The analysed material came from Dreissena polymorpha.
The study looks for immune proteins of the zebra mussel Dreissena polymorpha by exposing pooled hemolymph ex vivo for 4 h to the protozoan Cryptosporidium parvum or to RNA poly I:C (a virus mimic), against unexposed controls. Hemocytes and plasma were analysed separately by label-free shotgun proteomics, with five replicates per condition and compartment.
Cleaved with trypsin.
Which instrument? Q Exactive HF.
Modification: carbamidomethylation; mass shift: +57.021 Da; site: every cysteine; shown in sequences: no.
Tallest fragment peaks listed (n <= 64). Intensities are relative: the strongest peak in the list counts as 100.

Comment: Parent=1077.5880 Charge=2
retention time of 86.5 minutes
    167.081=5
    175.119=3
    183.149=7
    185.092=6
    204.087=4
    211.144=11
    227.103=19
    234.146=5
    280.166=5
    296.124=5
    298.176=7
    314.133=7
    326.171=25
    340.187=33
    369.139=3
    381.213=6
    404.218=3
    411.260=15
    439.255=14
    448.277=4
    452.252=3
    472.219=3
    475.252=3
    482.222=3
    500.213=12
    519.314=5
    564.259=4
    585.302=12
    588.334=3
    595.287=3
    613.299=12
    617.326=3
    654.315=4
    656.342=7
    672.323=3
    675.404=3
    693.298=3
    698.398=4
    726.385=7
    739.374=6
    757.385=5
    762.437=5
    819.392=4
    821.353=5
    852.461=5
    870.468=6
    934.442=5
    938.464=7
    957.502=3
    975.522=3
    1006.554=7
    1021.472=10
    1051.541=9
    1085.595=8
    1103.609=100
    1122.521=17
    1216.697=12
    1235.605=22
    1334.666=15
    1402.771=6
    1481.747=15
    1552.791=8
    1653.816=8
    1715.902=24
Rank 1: LPEVPSEWLPPFSGVATISK
Conf.: probable
Alternative assignments: none in contention
Backbone bonds with an ion: 12 of 19
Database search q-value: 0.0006
Labelled peaks:
- 167.081: int(PS-H2O)
- 183.149: a2+
- 185.092: int(PS)
- 211.144: b2+
- 227.103: int(PE)
- 234.146: y2+
- 296.124: int(PSE-H2O)
- 314.133: int(PSE)
- 326.171: int(PEV)
- 340.187: b3+
- 411.260: a4+
- 439.255: b4+
- 448.277: y4+
- 500.213: int(PSEW)
- 519.314: y5+
- 585.302: int(PPFSGV)
- 613.299: int(PSEWL)
- 675.404: y7+
- 762.437: y8+
- 938.464: b8+
- 1006.554: y10+
- 1051.541: b9+
- 1085.595: y11-H2O+
- 1103.609: y11+
- 1216.697: y12+
- 1402.771: y13+
- 1715.902: y16+